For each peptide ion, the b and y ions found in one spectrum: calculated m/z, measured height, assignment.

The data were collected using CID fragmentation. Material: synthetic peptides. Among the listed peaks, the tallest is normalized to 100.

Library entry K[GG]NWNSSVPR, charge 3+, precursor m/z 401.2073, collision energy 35
136.589 3 y2++
175.119 7 y1
186.124 4 y3++
229.640 7 y4++
272.172 100 y2
273.156 25 y5++
329.159 34 b4++
357.188 52 b2
371.240 74 y3
372.675 69 b5++
416.191 23 b6++
423.217 3 y7++
458.272 81 y4
465.725 34 b7++
480.238 4 y8++
514.251 1 b8++
543.267 8 b3
545.304 34 y5
657.310 16 b4
659.347 2 y6
744.342 3 b5
831.374 1 b6

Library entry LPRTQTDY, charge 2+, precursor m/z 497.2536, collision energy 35
182.081 13 y1
211.144 2 b2
297.108 14 y2
298.679 1 b5++
349.203 3 b6++
367.245 6 b3
392.185 2 y6++
398.156 24 y3
406.717 100 b7++
440.712 34 y7++
468.293 4 b4
596.352 17 b5
627.262 3 y5
697.399 25 b6
783.363 6 y6
812.426 39 b7
880.416 12 y7

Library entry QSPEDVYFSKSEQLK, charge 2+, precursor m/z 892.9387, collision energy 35
388.255 3 y3
442.193 2 b4
483.766 1 y8++
517.298 3 y4
557.220 3 b5
565.298 2 y9++
604.330 15 y5
614.832 39 y10++
656.289 5 b6
672.346 12 y11++
732.425 7 y6
736.867 2 y12++
763.344 3 b13++
785.393 100 y13++
819.352 34 b7
828.909 15 y14++
966.525 27 y8
1053.452 2 b9
1129.589 42 y9
1181.547 3 b10
1228.657 25 y10
1343.684 4 y11
1397.622 1 b12
1569.780 6 y13

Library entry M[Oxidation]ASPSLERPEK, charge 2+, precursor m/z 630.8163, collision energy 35
276.155 1 y2
306.112 20 b3
329.680 3 y5++
373.208 14 y3
386.222 1 y6++
403.165 1 b4
429.738 2 y7++
478.264 60 y8++
490.197 1 b5
493.242 3 b9++
521.780 5 y9++
529.309 38 y4
557.763 5 b10++
603.281 14 b6
658.352 17 y5
732.323 10 b7
771.436 7 y6
858.468 12 y7
888.424 15 b8
955.521 100 y8
985.477 6 b9
1113.590 4 y10
1114.520 8 b10